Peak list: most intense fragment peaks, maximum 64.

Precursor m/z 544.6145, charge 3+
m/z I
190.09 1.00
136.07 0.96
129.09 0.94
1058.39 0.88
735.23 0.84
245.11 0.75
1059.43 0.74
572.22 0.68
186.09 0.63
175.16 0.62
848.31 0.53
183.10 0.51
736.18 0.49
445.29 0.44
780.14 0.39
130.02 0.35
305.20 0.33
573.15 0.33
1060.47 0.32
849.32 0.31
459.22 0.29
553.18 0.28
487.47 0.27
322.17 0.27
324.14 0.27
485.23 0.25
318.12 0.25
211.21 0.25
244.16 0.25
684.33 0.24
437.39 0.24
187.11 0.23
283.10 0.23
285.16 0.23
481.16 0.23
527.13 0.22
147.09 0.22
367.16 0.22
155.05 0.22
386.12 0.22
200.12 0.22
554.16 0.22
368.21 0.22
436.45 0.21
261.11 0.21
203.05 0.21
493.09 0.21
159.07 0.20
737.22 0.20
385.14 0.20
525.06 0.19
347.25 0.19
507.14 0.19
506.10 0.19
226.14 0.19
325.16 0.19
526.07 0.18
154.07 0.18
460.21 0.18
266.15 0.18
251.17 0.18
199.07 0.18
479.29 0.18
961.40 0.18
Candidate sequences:
- [+42.0106]-M[+15.9949]QAGKPILYSYFR (95%)
Modifications: acetylation on the N-terminus and oxidation on M1; Elemental formula: C76H114N18O20S; Theoretical neutral mass: 1630.8177 Da; Precursor error: +2.4 ppm; Explained intensity: 40%; Bond coverage: 10 of 12; Taxon: Mus musculus; Precursor neutral mass: 1630.822 Da; Order not fixed by the main ion series: A3-K5
Assignments: b1 (190.09), imm(Y) (136.07), y8 (1058.39), y5 (735.23), y8 13C (1059.43), y4 (572.22), y1 (175.16), y6 (848.31), y5 13C (736.18), y4 13C (573.15), y6 13C (849.32), y2 (322.17), y3 (485.23), b2 (318.12), y7(2+) (481.16), y7 (961.40)

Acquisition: In terms of species, the sample is from Mus musculus. Sample conditions: material: spinal cord lysate; extract: SDS-PAGE gel slice, in-gel trypsin digest. These spectra were measured on Orbitrap Fusion Lumos. MS2 resolution: low (0.5 m/z tolerance).